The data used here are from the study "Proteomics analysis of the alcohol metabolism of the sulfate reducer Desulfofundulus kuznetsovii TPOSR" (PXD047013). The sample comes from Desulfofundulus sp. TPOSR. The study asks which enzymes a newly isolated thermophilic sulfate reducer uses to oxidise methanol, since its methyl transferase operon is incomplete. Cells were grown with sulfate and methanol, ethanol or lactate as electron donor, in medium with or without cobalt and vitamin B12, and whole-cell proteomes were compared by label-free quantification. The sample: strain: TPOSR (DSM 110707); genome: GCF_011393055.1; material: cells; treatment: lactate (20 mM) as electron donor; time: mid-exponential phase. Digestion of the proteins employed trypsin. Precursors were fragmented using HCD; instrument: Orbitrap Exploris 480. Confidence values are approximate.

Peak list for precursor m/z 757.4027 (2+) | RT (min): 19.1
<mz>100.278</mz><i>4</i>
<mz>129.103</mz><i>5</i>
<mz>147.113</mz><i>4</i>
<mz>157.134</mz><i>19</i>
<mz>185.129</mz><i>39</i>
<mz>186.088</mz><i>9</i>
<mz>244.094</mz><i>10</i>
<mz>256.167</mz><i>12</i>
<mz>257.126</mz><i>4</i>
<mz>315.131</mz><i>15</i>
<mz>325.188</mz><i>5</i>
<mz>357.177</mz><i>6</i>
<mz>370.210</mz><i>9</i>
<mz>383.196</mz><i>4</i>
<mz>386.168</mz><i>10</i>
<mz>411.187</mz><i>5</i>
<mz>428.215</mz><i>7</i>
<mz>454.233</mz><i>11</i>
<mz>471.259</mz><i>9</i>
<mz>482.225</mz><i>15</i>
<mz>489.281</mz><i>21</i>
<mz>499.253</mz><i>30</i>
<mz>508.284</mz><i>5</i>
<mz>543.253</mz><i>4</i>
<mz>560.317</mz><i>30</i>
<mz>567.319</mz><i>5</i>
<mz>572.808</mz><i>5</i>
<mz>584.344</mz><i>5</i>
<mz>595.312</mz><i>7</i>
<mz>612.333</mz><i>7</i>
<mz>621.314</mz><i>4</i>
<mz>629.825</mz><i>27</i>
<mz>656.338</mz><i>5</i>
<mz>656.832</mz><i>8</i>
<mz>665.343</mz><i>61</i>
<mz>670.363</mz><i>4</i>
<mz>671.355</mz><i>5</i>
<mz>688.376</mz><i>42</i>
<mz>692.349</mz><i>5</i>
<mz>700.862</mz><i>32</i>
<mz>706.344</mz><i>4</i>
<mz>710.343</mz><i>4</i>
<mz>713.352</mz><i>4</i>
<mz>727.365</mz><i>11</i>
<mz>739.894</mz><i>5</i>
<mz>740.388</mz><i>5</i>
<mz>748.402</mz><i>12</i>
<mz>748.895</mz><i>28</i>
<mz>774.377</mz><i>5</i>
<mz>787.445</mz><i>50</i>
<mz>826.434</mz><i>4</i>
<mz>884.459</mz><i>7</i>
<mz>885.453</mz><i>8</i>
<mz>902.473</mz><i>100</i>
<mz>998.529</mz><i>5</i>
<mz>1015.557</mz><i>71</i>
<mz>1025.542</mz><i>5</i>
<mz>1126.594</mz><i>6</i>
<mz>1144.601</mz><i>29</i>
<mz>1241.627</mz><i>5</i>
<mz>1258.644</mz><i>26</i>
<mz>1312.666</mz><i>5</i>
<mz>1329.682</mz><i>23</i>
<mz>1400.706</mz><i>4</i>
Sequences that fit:
1. LAANEIDVQAGREK (99%)
Modified residues: none
Intensity explained: 93%
Backbone bonds with an ion: 11 of 13
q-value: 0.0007
Protein: Gamma-glutamyl phosphate reductase (proA, A0A1M6FHS5)
Measured neutral mass: 1512.791 Da
Stretches of unproven order: G11-E13
Matched peaks: y1+ (147.113), y4+ (489.281), y5+ (560.317), y6+ (688.376), y7+ (787.445), y8+ (902.473), y9+ (1015.557), y9++ (508.284), y10+ (1144.601), y10++ (572.808), y11+ (1258.644), y11++ (629.825), y12+ (1329.682), y12++ (665.343), y13+ (1400.706), y13++ (700.862), b2+ (185.129), b3+ (256.167), b4+ (370.210), b5+ (499.253), b6+ (612.333), b7+ (727.365), b8+ (826.434), y1-H2O+ (129.103), y6-H2O+ (670.363), y6-NH3+ (671.355), y8-H2O+ (884.459), y8-NH3+ (885.453), y9-NH3+ (998.529), y10-H2O+ (1126.594), y11-NH3+ (1241.627), y11-NH3++ (621.314), y12-NH3+ (1312.666), y12-H2O++ (656.338), y12-NH3++ (656.832), y13-NH3++ (692.349), b5-NH3+ (482.225), b6-NH3+ (595.312), b7-NH3+ (710.343), a2+ (157.134), a5+ (471.259), a6+ (584.344), precursor-H2O++ (748.402), precursor-NH3++ (748.895), int(AN) (186.088), int(NE) (244.094), int(AAN) (257.126), int(ANE) (315.131), int(NEI) (357.177), int(AANE) (386.168), int(ANEI) (428.215)